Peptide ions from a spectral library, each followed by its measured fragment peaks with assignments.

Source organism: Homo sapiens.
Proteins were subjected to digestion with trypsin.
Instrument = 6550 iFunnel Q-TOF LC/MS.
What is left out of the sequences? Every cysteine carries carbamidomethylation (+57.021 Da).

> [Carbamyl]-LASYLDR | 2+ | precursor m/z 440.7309
102.06 9
103.06 11
104.05 17
113.07 8
129.10 61 a1
133.03 12
150.06 10
151.06 8
157.10 100 b1
157.13 28
160.07 7
185.13 23
186.13 8
200.14 8 a2
207.08 75
228.13 27 b2
229.14 16
242.13 9
259.14 9
270.14 7
277.16 5
290.14 13 y2
297.19 16
298.16 13
315.17 11 b3
320.16 21
322.68 10
337.70 6
342.48 10
361.26 5
366.21 9
391.19 8
398.28 6
403.23 21 y3
409.20 11
410.22 35
419.23 20
431.73 11 precursor-H2O(2+)
435.68 9
461.21 6
461.26 8
492.26 11
525.78 6
530.21 11
534.31 7
561.31 5
563.31 5
564.27 11
566.29 17 y4
581.24 5
597.86 6
605.75 8
624.60 13
635.31 8 y5-H2O
646.39 8
649.43 8
651.35 11
653.32 71 y5
662.81 7
674.39 28
701.43 5
724.36 58 y6
731.40 23
948.44 6
Probability: 0.85